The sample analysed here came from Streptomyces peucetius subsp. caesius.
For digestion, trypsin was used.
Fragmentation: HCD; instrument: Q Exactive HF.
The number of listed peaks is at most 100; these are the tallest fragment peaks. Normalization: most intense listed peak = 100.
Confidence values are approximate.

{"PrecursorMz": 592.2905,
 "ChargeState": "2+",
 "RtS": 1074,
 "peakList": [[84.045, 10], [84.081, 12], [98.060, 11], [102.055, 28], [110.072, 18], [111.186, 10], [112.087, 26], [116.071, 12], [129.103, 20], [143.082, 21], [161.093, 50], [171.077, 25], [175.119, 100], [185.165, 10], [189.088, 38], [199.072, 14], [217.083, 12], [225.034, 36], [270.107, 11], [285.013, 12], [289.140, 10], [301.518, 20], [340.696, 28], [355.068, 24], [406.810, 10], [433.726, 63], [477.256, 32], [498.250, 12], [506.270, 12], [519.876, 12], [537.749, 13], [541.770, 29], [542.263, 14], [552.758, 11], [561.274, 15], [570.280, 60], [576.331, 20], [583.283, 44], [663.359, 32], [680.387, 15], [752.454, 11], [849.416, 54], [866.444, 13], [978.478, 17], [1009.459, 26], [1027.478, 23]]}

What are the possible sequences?
1. TSEGESVYRR [98%]

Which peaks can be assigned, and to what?
175.119 y1 | 680.387 y5 | 340.696 y5²⁺ | 866.444 y7 | 433.726 y7²⁺ | 498.250 y8²⁺ | 541.770 y9²⁺ | 189.088 b2 | 1009.459 b9 | 477.256 y3-NH3 | 576.331 y4-NH3 | 663.359 y5-NH3 | 849.416 y7-NH3 | 978.478 y8-NH3 | 171.077 b2-H2O | 161.093 a2 | 583.283 prec-H2O²⁺ | 199.072 internal SE-H2O | 217.083 internal SE | 506.270 internal SVYR | 84.045 immonium E-H2O | 102.055 immonium E | 112.087 immonium R-NH3

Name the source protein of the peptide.
Transcriptional repressor (OGH68_11380, A0ABY6I4X4), residues 74 to 83.

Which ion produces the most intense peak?
Ion y1 is the peak at m/z 175.119: the last residue (R), charge 1+.

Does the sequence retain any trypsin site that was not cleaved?
The peptide has 1, after R9.

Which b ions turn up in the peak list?
b2 and b9.